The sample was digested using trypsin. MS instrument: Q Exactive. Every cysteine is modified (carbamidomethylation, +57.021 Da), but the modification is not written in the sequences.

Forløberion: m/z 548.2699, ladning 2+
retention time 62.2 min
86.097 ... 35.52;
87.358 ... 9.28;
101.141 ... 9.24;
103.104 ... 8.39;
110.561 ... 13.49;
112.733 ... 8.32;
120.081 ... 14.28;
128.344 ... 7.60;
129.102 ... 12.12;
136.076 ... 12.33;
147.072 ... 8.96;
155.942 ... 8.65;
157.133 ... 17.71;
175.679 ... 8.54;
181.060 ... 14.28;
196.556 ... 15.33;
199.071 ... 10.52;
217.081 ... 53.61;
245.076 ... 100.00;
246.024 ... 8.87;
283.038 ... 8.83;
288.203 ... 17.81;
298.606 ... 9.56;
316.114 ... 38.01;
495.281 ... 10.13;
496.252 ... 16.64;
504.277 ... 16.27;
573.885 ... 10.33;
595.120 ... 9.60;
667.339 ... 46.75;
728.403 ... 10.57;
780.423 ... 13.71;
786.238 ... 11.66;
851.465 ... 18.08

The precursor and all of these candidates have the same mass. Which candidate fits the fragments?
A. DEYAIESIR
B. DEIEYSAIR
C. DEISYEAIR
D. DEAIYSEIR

D, namely DEAIYSEIR.

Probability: 0.99
Peaks accounted for: 245.076 = b2+ | 217.081 = a2+ | 667.339 = y5+ | 316.114 = b3+ | 86.097 = immonium L/I | 851.465 = y7+ | 288.203 = y2+ | 504.277 = y4+ | 780.423 = y6+ | 136.076 = immonium Y